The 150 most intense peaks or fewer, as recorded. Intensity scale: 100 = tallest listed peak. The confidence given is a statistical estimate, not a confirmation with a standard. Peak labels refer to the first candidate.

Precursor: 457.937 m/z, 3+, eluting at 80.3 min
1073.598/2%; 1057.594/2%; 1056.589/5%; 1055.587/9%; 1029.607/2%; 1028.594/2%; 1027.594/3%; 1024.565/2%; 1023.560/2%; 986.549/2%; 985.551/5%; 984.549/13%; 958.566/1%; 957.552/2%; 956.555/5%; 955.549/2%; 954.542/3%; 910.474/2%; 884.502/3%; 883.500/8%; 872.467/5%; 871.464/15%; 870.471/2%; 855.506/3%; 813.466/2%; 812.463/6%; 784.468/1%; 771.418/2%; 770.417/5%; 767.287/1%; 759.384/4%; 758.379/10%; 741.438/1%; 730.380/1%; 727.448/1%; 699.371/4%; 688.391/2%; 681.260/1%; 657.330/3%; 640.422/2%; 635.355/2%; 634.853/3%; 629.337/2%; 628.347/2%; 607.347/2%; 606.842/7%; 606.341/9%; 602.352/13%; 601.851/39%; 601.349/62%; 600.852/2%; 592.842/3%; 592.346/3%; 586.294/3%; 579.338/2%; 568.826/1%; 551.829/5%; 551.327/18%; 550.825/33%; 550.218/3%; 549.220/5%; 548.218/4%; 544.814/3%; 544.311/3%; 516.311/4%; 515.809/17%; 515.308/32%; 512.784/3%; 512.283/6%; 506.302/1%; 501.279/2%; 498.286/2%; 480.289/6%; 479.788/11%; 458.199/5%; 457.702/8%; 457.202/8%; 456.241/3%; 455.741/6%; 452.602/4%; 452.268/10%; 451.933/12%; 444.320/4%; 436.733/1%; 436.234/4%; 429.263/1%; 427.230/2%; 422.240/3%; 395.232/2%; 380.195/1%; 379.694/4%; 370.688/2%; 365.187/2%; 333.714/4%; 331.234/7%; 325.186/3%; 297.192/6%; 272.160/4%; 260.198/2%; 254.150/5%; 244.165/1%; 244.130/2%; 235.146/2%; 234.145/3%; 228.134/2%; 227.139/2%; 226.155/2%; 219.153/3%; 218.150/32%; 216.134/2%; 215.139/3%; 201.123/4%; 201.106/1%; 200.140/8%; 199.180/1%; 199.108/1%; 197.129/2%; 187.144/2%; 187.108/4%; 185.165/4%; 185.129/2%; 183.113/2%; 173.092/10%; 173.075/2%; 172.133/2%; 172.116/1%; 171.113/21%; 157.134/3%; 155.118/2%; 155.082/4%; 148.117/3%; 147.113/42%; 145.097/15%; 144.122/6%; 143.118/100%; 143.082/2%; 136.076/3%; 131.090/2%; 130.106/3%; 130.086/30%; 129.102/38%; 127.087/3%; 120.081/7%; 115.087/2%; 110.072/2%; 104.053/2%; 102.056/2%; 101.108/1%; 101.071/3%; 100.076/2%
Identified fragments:
147.11  y1+ +K
218.15  y2+ +A
331.23  y3+ +L
444.32  y4+ +L
429.26  y7++ +RQE
479.79  y8++ +T
1029.61  y9+ +A
515.31  y9++
550.83  y10++ +A
601.35  y11++ +T
171.11  b2+ +GL
272.16  b3+ +T
129.10  y1-H2O+
130.09  y1-NH3+
200.14  y2-H2O+
201.12  y2-NH3+
506.30  y9-H2O++
592.35  y11-H2O++
592.84  y11-NH3++
254.15  b3-H2O+
325.19  b4-H2O+
910.47  b9-H2O+
455.74  b9-H2O++
1023.56  b10-H2O+
512.28  b10-H2O++
568.83  b11-H2O++
143.12  a2+
244.17  a3+
451.93  parent-H2O+++
115.09  int(AA-CO)
143.08  int(AA)
145.10  int(TA-CO)
155.08  int(TA-H2O)
157.13  int(LA-CO)
173.09  int(TA)
185.13  int(LA)
187.14  int(LT-CO)
197.13  int(LT-H2O)
215.14  int(LT)
244.13  int(TAA)
101.07  Imm-Q
101.11  Imm-K
102.06  Imm-E
130.11  y1-H2O+ isotope
131.09  y1-NH3+ isotope
144.12  a2+ isotope
148.12  y1+ isotope
172.12  b2+ isotope
219.15  y2+ isotope
452.27  parent-H2O+++ isotope
452.60  parent-H2O+++ 2nd isotope
456.24  b9-H2O++ isotope
480.29  y8++ isotope
512.78  b10-H2O++ isotope
515.81  y9++ isotope
516.31  y9++ 2nd isotope
551.33  y10++ isotope
551.83  y10++ 2nd isotope
601.85  y11++ isotope
602.35  y11++ 2nd isotope
1024.57  b10-H2O+ isotope
Candidates:
1. GLTAATRQELLAK [high, 99%]
Chemical formula: C59H106N18O19; Theoretical neutral mass: 1370.7882 Da; Bond coverage: 9 of 12

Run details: Species sampled: Homo sapiens. The digesting enzyme was trypsin. Peptides were fragmented with HCD.